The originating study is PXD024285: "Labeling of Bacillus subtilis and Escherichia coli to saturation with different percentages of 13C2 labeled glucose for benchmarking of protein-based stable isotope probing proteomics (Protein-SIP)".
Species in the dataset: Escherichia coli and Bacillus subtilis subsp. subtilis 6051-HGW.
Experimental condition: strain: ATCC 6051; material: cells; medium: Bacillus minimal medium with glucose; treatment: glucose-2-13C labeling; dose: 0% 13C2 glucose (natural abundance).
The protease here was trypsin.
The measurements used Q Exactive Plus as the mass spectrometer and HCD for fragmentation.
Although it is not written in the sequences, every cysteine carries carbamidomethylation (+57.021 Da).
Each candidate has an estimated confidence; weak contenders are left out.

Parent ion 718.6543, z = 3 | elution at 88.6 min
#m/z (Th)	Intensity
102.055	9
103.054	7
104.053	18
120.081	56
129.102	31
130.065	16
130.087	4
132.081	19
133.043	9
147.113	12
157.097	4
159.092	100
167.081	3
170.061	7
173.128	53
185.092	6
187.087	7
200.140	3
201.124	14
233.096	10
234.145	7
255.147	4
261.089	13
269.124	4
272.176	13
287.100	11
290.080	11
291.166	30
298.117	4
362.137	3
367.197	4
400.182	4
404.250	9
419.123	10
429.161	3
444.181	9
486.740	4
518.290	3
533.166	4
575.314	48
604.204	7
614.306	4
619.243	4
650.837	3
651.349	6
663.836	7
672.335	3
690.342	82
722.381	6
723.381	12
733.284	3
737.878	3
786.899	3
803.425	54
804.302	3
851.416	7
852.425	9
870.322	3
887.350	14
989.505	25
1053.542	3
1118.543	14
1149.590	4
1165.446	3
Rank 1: TVCEENATMEWIDGNIGSK, probability 99%
Formula: C89H140N24O34S2 | Theoretical neutral mass: 2152.9405 Da | Error: +0.3 ppm | Cleavages seen: 13 of 18 | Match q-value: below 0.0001 | Species: Bacillus subtilis | Precursor neutral mass: 2152.941 Da | Residues whose order the peaks leave open: T1-V2, C3-E5, A7-M9
Identified fragments:
Imm-E: 102.06
Imm-M: 104.05
y1-H2O: 129.10
y1-NH3: 130.09
Imm-C(cam): 133.04
y1: 147.11
Imm-W: 159.09
a2: 173.13
b2: 201.12
int(TM): 233.10
y2: 234.15
int(ME): 261.09
int(DGN): 287.10
int(CE): 290.08
y3: 291.17
int(TME): 362.14
int(IDGN): 400.18
y4: 404.25
int(CEE): 419.12
y9-NH3(2+): 486.74
y5: 518.29
int(CEEN): 533.17
y6: 575.31
b5: 619.24
y7-H2O: 672.34
y7: 690.34
b6: 733.28
y8: 803.43
b8-H2O: 887.35
y9: 989.51
y10: 1118.54
b10: 1165.45